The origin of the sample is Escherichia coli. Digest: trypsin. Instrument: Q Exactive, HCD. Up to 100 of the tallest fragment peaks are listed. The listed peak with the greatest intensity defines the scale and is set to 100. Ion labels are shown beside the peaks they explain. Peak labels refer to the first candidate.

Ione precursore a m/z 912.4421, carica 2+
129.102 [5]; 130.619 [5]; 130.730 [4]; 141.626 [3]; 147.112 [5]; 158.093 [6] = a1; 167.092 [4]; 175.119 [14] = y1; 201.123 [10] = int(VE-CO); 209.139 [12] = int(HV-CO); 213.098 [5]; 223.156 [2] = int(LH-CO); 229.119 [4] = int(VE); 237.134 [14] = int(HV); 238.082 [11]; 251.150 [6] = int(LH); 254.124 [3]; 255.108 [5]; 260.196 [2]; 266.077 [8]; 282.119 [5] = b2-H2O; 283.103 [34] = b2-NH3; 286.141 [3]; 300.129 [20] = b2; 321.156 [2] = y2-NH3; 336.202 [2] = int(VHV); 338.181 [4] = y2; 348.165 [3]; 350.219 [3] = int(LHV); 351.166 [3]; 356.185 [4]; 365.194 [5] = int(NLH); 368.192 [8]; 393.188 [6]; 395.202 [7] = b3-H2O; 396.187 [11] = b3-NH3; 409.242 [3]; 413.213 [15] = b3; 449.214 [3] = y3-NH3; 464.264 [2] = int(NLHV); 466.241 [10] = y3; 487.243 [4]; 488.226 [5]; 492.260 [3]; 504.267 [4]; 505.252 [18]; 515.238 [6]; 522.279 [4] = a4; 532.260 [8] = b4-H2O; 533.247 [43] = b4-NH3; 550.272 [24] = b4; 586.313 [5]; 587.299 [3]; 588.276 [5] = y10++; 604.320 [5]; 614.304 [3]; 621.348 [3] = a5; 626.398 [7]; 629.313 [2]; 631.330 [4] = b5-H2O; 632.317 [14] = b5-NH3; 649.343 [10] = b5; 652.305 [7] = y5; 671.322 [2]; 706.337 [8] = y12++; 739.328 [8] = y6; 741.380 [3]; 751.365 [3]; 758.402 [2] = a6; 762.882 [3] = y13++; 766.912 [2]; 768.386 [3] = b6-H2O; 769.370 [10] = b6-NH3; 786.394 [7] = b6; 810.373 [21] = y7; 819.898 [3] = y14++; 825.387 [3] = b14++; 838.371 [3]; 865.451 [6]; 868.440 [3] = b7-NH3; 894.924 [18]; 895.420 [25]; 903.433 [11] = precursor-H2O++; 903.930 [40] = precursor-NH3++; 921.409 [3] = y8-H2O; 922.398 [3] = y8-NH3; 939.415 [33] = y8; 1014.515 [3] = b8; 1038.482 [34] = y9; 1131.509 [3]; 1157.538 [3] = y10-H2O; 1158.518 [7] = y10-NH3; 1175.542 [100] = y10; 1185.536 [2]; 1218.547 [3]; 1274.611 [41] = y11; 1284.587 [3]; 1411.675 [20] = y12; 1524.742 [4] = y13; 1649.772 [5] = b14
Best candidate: [Carbamidomethyl]-QNLHVHVEASGEQYR 0.25
Observed mass: 1822.870 Da